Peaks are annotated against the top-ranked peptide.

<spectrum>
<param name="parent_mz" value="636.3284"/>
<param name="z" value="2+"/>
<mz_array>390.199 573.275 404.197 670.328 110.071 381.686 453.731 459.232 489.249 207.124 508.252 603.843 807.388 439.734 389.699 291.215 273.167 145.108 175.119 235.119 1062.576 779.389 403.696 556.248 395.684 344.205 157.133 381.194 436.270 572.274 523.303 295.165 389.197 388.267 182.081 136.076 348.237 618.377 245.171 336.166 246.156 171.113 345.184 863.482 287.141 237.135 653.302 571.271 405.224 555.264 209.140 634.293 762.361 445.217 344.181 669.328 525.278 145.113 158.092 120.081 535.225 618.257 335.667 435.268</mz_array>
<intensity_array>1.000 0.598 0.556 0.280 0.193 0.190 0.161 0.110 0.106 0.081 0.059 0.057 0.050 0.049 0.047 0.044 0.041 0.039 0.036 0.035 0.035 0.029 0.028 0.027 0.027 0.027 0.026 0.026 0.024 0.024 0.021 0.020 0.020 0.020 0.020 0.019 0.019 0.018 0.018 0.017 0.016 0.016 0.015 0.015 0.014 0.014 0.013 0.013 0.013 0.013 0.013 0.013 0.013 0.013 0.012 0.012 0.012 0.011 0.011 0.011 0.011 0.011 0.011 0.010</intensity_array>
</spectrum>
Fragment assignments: {"y1 +Y": 182.081, "y2 +L": 295.165, "b1 +[iTRAQ4plex]-Q": 273.167, "b2 +A": 344.205, "b3 +D": 459.232, "b4 +N": 573.275, "b5 +P": 670.328, "b6 +H": 807.388, "b6^2+": 404.197, "b7^2+ +V": 453.731, "b8^2+ +A": 489.249, "b4-18": 555.264, "b4-17": 556.248, "b5-17": 653.302, "b6-17^2+": 395.684, "b7-17^2+": 445.217, "a1": 245.171, "a6": 779.389, "internal VA": 171.113, "internal PH-28": 207.124, "internal HV-28": 209.140, "internal PH": 235.119, "internal HV": 237.135, "internal PHVA": 405.224, "Imm-H": 110.071, "Imm-Y": 136.076, "cleaved tag": 145.108}
Match: [iTRAQ4plex]-QADNPHVALY [high, 99%]
Chemical formula: C54[13C]3H86N15[15N]O17
Error: -0.4 ppm
Cleavages seen: 9 of 9
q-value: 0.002
Species: Mus musculus
Neutral mass: 1270.642 Da
Cleavage: one end was not made by the enzyme
Residues the ladder does not order: none

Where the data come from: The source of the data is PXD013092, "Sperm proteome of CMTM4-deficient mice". The sample material stems from Mus musculus. Sample conditions: material: sperm; itraq mix: Cmtm4 knockout and wild type. Digestion enzyme: trypsin. The instrument used was Q Exactive.